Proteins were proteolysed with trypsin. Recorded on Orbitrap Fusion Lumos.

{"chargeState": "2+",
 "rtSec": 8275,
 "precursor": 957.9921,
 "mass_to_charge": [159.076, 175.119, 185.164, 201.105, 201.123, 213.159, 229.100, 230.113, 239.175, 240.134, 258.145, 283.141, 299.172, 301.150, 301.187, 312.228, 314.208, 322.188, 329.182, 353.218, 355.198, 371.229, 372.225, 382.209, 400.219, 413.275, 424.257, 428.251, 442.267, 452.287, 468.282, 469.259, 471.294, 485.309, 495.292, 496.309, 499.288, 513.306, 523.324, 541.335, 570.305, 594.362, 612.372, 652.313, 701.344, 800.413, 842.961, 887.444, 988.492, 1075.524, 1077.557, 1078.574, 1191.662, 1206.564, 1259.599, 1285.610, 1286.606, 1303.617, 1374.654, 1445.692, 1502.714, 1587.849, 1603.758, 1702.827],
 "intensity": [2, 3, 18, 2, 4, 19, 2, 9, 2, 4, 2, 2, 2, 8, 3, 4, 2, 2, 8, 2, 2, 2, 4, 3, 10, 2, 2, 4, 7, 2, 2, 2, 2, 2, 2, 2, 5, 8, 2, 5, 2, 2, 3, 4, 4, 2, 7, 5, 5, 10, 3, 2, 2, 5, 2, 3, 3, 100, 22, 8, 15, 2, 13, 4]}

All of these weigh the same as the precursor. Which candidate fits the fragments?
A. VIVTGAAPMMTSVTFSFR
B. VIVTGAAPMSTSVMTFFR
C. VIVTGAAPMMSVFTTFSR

Choice B, VIVTGAAPMSTSVMTFFR. How many b and y ions does each candidate match? 16 for A, 22 for B and 15 for C.

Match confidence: near certain
Identified fragments: 175.119 y1; 322.188 y2; 469.259 y3; 570.305 y4; 701.344 y5; 800.413 y6; 887.444 y7; 988.492 y8; 1075.524 y9; 1206.564 y10; 1303.617 y11; 652.313 y11^2; 1374.654 y12; 1445.692 y13; 1502.714 y14; 1603.758 y15; 1702.827 y16; 213.159 b2; 312.228 b3; 413.275 b4; 541.335 b6; 612.372 b7; 1285.610 y11-18; 452.287 b5-18; 523.324 b6-18; 594.362 b7-18; 185.164 a2; 159.076 internal-TG; 201.105 internal-PM-28; 201.123 internal-VT; 229.100 internal-PM; 230.113 internal-TGA; 240.134 internal-AAP; 258.145 internal-VTG; 301.150 internal-TGAA; 314.208 internal-IVT; 329.182 internal-VTGA; 371.229 internal-IVTG; 1286.606 y11-18 13C